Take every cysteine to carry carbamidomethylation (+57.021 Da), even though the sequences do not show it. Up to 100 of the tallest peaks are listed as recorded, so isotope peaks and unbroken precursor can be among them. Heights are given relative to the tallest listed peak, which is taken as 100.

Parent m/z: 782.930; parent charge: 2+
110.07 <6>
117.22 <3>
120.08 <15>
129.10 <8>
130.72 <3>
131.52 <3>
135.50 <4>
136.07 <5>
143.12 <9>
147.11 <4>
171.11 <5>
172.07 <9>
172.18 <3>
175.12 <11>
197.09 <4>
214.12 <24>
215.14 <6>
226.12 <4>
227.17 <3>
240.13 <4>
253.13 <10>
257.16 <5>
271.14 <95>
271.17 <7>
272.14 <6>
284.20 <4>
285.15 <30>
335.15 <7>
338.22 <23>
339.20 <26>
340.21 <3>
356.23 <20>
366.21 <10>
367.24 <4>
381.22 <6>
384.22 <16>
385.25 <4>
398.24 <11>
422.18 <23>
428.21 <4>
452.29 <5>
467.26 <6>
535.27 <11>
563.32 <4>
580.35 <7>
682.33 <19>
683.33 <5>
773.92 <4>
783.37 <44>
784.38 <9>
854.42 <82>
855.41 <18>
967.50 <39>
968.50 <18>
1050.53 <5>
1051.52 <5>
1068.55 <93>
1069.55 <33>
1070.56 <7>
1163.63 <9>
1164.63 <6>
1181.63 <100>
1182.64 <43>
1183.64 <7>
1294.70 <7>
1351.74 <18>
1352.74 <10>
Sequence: VNGILTLATFLSCR (0.99)
Modified residues: only the fixed ones | Elemental formula: C69H117N19O20S | Monoisotopic mass: 1563.8443 Da | Explained intensity: 82% | Cleavages seen: 11 of 13 | From protein: TLC domain-containing protein 3A (TLCD3A, Q8TBR7) | Residues: 179-192 | Observed mass: 1563.845 Da
Fragment assignments: y10 (1181.63), b3 (271.14), y9 (1068.55), y7 (854.42), y10 M+1 (1182.64), y8 (967.50), y9 M+1 (1069.55), int(NGI) (285.15), b2 (214.12), y3 (422.18), a4 (356.23), y5 (682.33), y7 M+1 (855.41), y8 M+1 (968.50), y12 (1351.74), b4 (384.22), immonium F (120.08), y1 (175.12), y4 (535.27), int(NGIL) (398.24), b3-H2O (253.13), y12 M+1 (1352.74), b4-H2O (366.21), int(GI-CO) (143.12), int(NG) (172.07), y10-H2O (1163.63), y9 M+2 (1070.56), y10 M+2 (1183.64), b6-H2O (580.35), y11 (1294.70), y2 (335.15), b3 M+1 (272.14), int(LT) (215.14), y10-H2O M+1 (1164.63), y5 M+1 (683.33), y9-NH3 (1051.52), y9-H2O (1050.53), int(GI) (171.11), b2-NH3 (197.09), int(GIL) (284.20), precursor-H2O++ (773.92), int(GILT) (385.25), int(IL) (227.17)

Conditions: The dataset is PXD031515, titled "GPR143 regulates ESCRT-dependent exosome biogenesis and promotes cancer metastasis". Organism(s): Homo sapiens. The instrument was Q Exactive.